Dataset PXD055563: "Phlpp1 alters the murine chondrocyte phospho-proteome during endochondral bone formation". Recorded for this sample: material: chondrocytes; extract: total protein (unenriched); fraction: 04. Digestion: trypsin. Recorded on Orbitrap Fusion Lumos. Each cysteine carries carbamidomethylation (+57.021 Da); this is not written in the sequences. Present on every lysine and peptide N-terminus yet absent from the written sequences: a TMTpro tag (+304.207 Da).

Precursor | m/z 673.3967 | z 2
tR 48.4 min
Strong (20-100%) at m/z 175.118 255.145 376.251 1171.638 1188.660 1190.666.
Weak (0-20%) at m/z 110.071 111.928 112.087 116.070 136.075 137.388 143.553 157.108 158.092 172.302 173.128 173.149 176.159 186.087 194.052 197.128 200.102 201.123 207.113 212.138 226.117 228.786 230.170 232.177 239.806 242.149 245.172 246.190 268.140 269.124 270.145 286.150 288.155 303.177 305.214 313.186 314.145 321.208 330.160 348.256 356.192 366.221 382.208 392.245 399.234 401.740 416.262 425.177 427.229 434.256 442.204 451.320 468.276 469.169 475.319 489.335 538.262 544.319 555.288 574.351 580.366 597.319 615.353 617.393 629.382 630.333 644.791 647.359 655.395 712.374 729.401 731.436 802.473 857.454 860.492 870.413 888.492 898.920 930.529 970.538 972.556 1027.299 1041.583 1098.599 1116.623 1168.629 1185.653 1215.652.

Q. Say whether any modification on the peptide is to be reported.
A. None to report.

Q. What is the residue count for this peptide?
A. 9 amino acid residues.

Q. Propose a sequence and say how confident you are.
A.
  ALQNAQLQR (near certain)

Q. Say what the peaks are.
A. 175.118 -> y1 +R | 303.177 -> y2 +Q | 416.262 -> y3 +L | 544.319 -> y4 +Q | 615.353 -> y5 +A | 729.401 -> y6 +N | 857.454 -> y7 +Q | 970.538 -> y8 +L | 376.251 -> b1 +A | 489.335 -> b2 +L | 617.393 -> b3 +Q | 731.436 -> b4 +N | 802.473 -> b5 +A | 930.529 -> b6 +Q | 157.108 -> y1-H2O | 158.092 -> y1-NH3 | 286.150 -> y2-NH3 | 399.234 -> y3-NH3 | 712.374 -> y6-NH3 | 348.256 -> a1 | 313.186 -> internal-AQL | 314.145 -> internal-QNA | 356.192 -> internal-LQN | 427.229 -> internal-LQNA | 442.204 -> internal-QNAQ | 112.087 -> imm(R-NH3) | 305.214 -> cleaved tag

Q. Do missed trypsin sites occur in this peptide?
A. It has none.

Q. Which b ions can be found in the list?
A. b1, b2, b3, b4, b5 and b6.

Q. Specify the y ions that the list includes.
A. y1, y2, y3, y4, y5, y6, y7 and y8.

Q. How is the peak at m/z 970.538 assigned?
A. At m/z 970.538: y8, corresponding to the last 8 residues (LQNAQLQR), charge 1+.